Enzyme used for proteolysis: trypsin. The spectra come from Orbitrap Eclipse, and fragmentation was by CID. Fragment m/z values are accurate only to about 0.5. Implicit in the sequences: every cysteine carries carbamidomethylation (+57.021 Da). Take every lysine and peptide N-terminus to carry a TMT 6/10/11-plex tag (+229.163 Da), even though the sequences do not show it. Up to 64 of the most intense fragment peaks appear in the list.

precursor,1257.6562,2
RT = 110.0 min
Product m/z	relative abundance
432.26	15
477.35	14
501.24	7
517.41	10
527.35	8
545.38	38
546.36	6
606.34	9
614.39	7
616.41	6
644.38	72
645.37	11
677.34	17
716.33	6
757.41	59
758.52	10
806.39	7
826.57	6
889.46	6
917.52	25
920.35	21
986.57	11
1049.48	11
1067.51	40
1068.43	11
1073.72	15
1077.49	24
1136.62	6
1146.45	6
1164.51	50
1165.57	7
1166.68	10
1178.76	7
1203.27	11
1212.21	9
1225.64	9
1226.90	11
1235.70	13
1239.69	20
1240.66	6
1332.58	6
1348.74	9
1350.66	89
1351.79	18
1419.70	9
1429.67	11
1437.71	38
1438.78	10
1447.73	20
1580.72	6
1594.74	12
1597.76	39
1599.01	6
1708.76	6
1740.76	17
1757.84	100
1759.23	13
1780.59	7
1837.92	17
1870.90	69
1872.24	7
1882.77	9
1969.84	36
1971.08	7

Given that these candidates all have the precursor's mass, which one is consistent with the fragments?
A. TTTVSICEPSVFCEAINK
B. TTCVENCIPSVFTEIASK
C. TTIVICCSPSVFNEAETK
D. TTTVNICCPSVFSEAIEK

C, TTIVICCSPSVFNEAETK. b and y ion matches: 2 for A, 3 for B, 25 for C and 2 for D.

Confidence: very strong
Fragment matches: b2 = 432.26, y2 = 477.35, a3 = 517.41, b3-H2O = 527.35, b3 = 545.38, b3 iso1 = 546.36, y3 = 606.34, a4 = 616.41, b4 = 644.38, b4 iso1 = 645.37, y4 = 677.34, b5 = 757.41, b5 iso1 = 758.52, y5 = 806.39, a6 = 889.46, b6 = 917.52, y6 = 920.35, y7-H2O or a7 = 1049.48, y7 = 1067.51, y7 iso1 = 1068.43, b7 = 1077.49, a8 = 1136.62, b8-H2O = 1146.45, b8 = 1164.51, b8 iso1 = 1165.57, y8 = 1166.68, y9-H2O = 1235.70, y10-H2O = 1332.58, b10 = 1348.74, y10 = 1350.66, y10 iso1 = 1351.79, y11-H2O or a11 = 1419.70, b11-H2O = 1429.67, y11 = 1437.71, y11 iso1 = 1438.78, b11 = 1447.73, y12-NH3 = 1580.72, b12 = 1594.74, y12 = 1597.76, b13 = 1708.76, y13-NH3 = 1740.76, y13 = 1757.84, b14 = 1837.92, y14 = 1870.90, y15 = 1969.84